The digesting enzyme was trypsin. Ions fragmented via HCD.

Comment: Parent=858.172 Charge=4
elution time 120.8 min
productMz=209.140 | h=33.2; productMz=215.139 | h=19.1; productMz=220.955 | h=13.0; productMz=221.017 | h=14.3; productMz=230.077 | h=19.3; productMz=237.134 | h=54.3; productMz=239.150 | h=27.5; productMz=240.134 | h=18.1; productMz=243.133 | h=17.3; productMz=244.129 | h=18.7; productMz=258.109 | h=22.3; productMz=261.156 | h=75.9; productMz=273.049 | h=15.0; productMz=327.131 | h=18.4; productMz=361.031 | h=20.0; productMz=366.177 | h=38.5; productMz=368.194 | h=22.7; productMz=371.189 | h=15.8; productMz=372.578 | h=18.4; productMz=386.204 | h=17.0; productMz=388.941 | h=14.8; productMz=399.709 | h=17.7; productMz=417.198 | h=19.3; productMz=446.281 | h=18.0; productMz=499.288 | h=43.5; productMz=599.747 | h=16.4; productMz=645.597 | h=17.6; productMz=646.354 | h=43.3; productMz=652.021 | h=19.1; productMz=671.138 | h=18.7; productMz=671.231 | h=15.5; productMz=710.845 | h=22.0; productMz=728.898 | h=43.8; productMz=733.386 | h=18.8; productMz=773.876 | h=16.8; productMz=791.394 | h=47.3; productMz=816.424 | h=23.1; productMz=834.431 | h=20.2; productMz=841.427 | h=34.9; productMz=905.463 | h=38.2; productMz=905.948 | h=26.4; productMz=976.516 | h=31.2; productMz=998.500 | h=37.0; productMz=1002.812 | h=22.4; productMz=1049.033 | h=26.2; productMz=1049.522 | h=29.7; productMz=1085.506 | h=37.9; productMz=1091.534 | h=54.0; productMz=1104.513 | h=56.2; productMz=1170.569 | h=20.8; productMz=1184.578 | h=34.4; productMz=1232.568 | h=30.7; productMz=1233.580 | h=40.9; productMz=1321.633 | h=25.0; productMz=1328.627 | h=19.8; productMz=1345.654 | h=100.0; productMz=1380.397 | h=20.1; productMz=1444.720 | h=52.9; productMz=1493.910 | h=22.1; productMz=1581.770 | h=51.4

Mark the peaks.
261.156 [y2 +NK], 1104.513 [y10], 1232.568 [y11 +Q], 1345.654 [y12 +L], 1444.720 [y13 +V], 1581.770 [y14 +H], 791.394 [y14(2+)], 998.500 [y18(2+)], 1049.033 [y19(2+) +T], 386.204 [b3 +KQE], 499.288 [b4 +I], 646.354 [b5 +F], 733.386 [b6 +S], 834.431 [b7 +T], 905.463 [b8 +A], 976.516 [b9 +A], 1091.534 [b10 +D], 244.129 [y2-NH3], 1328.627 [y12-NH3], 239.150 [b2-H2O], 240.134 [b2-NH3], 368.194 [b3-H2O], 816.424 [b7-H2O], 209.140 [int VH-CO], 215.139 [int EI-CO], 230.077 [int DN], 237.134 [int VH], 243.133 [int EI], 258.109 [int QE], 366.177 [int EVH], 417.198 [int TSVE], 1233.580 [y11 M+1]

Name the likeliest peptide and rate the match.
KQEIFSTAADNQTSVEVHVLQGERPMASDNK (0.99)

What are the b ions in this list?
b3, b4, b5, b6, b7, b8, b9 and b10.

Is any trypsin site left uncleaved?
It contains 1, located after K1.

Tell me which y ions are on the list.
y2, y10, y11, y12, y13, y14, y18 and y19.

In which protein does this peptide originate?
Chaperone protein DnaK (dnaK, Q8KEP3), residues 415 to 445.